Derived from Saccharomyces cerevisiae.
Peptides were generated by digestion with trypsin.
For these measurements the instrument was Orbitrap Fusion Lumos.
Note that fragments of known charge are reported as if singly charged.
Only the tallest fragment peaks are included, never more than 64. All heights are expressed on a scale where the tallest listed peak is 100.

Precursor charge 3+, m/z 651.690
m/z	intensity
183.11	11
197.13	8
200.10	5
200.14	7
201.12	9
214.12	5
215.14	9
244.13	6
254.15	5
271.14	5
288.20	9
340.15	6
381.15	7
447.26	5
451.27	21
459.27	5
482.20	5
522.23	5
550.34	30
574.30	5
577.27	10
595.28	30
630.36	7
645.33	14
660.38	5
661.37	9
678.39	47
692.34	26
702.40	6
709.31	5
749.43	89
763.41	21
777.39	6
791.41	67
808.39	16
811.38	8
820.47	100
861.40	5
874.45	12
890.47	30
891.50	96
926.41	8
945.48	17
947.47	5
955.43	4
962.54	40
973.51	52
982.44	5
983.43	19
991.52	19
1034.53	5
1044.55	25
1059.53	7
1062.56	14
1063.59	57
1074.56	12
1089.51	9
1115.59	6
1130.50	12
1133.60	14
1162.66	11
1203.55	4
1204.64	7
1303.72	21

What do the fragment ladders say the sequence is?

Neutral mass 1952.048 Da (precursor m/z 651.690, 3+).

y ladder, starting at 19.018 for water plus a proton, read from the C-terminus:
y2 288.20: +269.18 = possibly L/I + R
y3 451.27: +163.07 = Y
y4 550.34: +99.07 = V
y5 678.39: +128.05 = Q
y6 749.43: +71.04 = A
y7 820.47: +71.04 = A
y8 891.50: +71.03 = A
y9 962.54: +71.04 = A
y10 1063.59: +101.05 = T
y11 1162.66: +99.07 = V
Taking the last y ion from MH+ leaves 790.40 = a stretch of undetermined residues

The b-ion series, read from the N-terminus, with a start of 1.007 (one proton):
b2 215.14: +214.13 = possibly L/I + T
b? 595.28: +380.14 = a stretch of undetermined residues
b? 692.34: +97.06 = P
b? 791.41: +99.07 = V
b? 890.47: +99.06 = V
b? 991.52: +101.05 = T
b? 1062.56: +71.04 = A
b? 1133.60: +71.04 = A
b? 1204.64: +71.04 = A

That gives [214.13][380.14]PVVTAAAAQVY[269.18]; these steps do not settle the rest.

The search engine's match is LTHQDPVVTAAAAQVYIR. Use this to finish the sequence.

214.13 Da is LT, whose residues add up to 214.132.
380.14 Da is HQD, whose residues add up to 380.144.
269.18 Da is IR, whose residues add up to 269.185.
Peptide mass: 1952.048 Da (calculated).

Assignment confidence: very high
Fragment annotation:
183.11	internal VT-H2O
197.13	b2-H2O+
200.10	internal AQ
201.12	internal VT
214.12	internal AAA
215.14	b2+
244.13	internal TAA
271.14	internal AAQ
288.20	y2+
381.15	internal HQD
451.27	y3+
482.20	internal THQD
550.34	y4+
577.27	b5-H2O+
595.28	b5+
661.37	y5-NH3+
678.39	y5+
692.34	b6+
749.43	y6+
763.41	a7+
791.41	b7+
820.47	y7+
890.47	b8+
891.50	y8+
962.54	y9+
973.51	b9-H2O+
991.52	b9+
1044.55	b10-H2O+
1062.56	b10+
1063.59	y10+
1115.59	b11-H2O+
1133.60	b11+
1162.66	y11+
1204.64	b12+